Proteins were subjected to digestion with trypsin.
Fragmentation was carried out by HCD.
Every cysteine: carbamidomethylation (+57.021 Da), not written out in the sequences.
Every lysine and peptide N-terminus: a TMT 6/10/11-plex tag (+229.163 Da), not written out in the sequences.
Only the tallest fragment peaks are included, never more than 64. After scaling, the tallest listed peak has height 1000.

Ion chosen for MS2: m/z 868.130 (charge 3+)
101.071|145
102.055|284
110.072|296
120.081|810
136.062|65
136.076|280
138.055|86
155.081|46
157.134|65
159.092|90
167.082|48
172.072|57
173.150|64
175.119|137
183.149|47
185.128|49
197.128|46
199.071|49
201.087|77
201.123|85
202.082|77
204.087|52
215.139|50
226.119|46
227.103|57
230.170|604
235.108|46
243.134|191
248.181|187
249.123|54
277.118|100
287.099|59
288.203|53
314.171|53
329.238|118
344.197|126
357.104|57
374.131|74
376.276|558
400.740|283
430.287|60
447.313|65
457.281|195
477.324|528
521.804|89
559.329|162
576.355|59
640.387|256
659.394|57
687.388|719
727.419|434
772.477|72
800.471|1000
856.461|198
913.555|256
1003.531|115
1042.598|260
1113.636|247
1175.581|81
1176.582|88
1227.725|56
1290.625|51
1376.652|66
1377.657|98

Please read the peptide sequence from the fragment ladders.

Taking the precursor at m/z 868.130 with its charge of 3+, we get a neutral mass of 2601.368 Da.

y ions read from the C-terminal end; the starting point is water plus a proton (19.018):
y1 376.276: +357.258 = K(+229.16)
y2 477.324: +101.048 = T
y3 640.387: +163.063 = Y
y4 727.419: +87.032 = S
y5 856.461: +129.042 = E
y6 1003.531: +147.070 = F
y8 1175.581: +172.050 = maybe D + G; order not shown
y10 1376.652: +201.071 = maybe N + S; order not shown
What remains between the final y ion and the whole peptide (MH+)? 1225.72 = a stretch of undetermined residues

In the b series, reading runs from the N-terminus and begins at a proton (1.007):
b1 329.238: +328.231 = V with the terminal +229.16
b2 430.287: +101.049 = T
b3 559.329: +129.042 = E
b4 687.388: +128.059 = Q
b5 800.471: +113.083 = L/I
b6 913.555: +113.084 = L/I
b7 1042.598: +129.043 = E
b8 1113.636: +71.038 = A

Across the two ladders, b 1113.636 to the complement of y 1376.652: 113.09 = L/I

Together the steps give VTEQLLEAL[201.071 Da][172.050 Da]FESYTK, with each open stretch written as its mass. Each L may be isoleucine.

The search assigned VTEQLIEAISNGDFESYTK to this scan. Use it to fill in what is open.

The gap of 201.071 is SN, calculated 201.075.
The gap of 172.050 is GD, calculated 172.048.
Peptide mass: 2601.358 Da (calculated).

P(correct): 0.99
Peak labels: 101.071 [imm. Q], 102.055 [imm. E], 120.081 [imm. F], 136.076 [imm. Y], 157.134 [AI-CO internal], 172.072 [NG internal], 185.128 [AI internal], 201.087 [EA internal], 201.123 [IS internal], 202.082 [SN internal], 215.139 [IE-CO internal], 230.170 [whole tag], 243.134 [IE internal], 249.123 [FE-CO internal], 277.118 [FE internal], 287.099 [NGD internal], 314.171 [IEA internal], 329.238 [b1], 374.131 [SNGD internal], 376.276 [y1], 430.287 [b2], 477.324 [y2], 559.329 [b3], 640.387 [y3], 659.394 [a4], 687.388 [b4], 727.419 [y4], 772.477 [a5], 800.471 [b5], 856.461 [y5], 913.555 [b6], 1003.531 [y6], 1042.598 [b7], 1113.636 [b8], 1175.581 [y8], 1176.582 [y8 13C], 1376.652 [y10], 1377.657 [y10 13C]